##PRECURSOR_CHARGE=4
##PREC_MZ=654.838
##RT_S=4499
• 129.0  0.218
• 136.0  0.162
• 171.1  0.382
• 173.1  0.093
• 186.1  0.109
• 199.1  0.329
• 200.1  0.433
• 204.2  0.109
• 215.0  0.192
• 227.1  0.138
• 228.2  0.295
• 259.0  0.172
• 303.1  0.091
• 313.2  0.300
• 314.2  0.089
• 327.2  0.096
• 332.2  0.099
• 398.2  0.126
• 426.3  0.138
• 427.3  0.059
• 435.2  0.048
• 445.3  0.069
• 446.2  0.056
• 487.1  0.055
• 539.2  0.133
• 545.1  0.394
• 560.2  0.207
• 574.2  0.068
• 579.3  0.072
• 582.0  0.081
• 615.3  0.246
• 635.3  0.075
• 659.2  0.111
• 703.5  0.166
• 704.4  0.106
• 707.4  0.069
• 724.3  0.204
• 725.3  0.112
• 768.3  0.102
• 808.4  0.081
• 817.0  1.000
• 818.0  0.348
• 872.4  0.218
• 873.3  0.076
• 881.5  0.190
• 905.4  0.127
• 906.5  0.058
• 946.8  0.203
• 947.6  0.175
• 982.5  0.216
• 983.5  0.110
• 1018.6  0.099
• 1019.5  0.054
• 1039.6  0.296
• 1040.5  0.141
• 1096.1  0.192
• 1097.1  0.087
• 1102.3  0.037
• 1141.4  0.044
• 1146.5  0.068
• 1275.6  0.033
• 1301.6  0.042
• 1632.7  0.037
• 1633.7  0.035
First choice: VVNIINAMEPEMEKLSDEELKGK
Conf.: very high, 99%
PTMs: none
Formula: C112H190N28O39S2
Explained intensity: 61%
Bond coverage: 17 of 22
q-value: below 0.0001
Residues the ladder does not order: E11-M12, S16-D17, G22-K23
Fragment annotation: 129.0 -> y1-H2O; 171.1 -> a2; 186.1 -> y2-H2O; 199.1 -> b2; 204.2 -> y2; 313.2 -> b3; 327.2 -> b6++; 332.2 -> y3; 398.2 -> a4; 426.3 -> b4; 445.3 -> y4; 539.2 -> b5; 545.1 -> y14+++; 635.3 -> b6-H2O; 703.5 -> y6; 707.4 -> b7-NH3; 724.3 -> b7; 725.3 -> b7 M+1; 768.3 -> y13++; 817.0 -> y14++; 872.4 -> y15-H2O++; 881.5 -> y15++; 905.4 -> y8; 906.5 -> y8 M+1; 946.8 -> y16++; 982.5 -> y17++; 1018.6 -> y9; 1019.5 -> y9 M+1; 1039.6 -> y18++; 1096.1 -> y19++; 1146.5 -> y10; 1275.6 -> y11; 1632.7 -> y14; 1633.7 -> y14 M+1

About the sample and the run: Digestion: trypsin. MS2 spectra: HCD, acquired on Orbitrap Fusion. The fragment scans are low resolution (about ±0.5 m/z).